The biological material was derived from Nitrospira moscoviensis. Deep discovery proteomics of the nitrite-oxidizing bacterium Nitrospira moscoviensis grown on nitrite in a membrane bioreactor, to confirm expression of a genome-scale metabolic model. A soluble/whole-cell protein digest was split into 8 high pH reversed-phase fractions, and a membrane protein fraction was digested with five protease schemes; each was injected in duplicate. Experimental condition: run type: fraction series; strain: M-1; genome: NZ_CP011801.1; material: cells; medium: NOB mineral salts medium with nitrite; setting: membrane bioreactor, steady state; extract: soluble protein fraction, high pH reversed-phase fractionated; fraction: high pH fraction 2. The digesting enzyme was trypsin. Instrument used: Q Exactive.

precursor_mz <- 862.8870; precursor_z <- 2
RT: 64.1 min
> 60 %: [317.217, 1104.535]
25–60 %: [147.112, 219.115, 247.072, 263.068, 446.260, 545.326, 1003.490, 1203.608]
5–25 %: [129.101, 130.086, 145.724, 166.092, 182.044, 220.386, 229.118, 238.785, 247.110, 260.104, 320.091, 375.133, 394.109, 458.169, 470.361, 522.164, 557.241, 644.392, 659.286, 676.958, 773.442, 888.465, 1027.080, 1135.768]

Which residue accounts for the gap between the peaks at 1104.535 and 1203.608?
Peak-to-peak difference 99.073; matches valine (V), residue mass 99.068.

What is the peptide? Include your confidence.
GAMDM[Oxidation]VTDDEVVEGIK, probability 98%

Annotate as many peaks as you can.
1104.535 [y10]; 317.217 [y3]; 1203.608 [y11]; 263.068 [internal DM[Oxidation]]; 446.260 [y4]; 1003.490 [y9]; 247.072 [internal MD]; 219.115 [internal M[Oxidation]V-CO]; 545.326 [y5]; 147.112 [y1]; 458.169 [b5-CH4SO]; 773.442 [y7]; 375.133 [b4]; 394.109 [internal MDM[Oxidation]]; 130.086 [y1-NH3]; 888.465 [y8]; 260.104 [b3]; 557.241 [b6-CH4SO]; 129.101 [y1-H2O]; 644.392 [y6]; 247.110 [internal M[Oxidation]V]; 522.164 [b5]; 229.118 [internal EV]

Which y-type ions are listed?
y1, y3, y4, y5, y6, y7, y8, y9, y10 and y11.

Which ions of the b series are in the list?
b3, b4 and b5.

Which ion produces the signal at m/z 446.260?
m/z 446.260 is labelled y4, which refers to the last 4 residues (EGIK), charge 1+.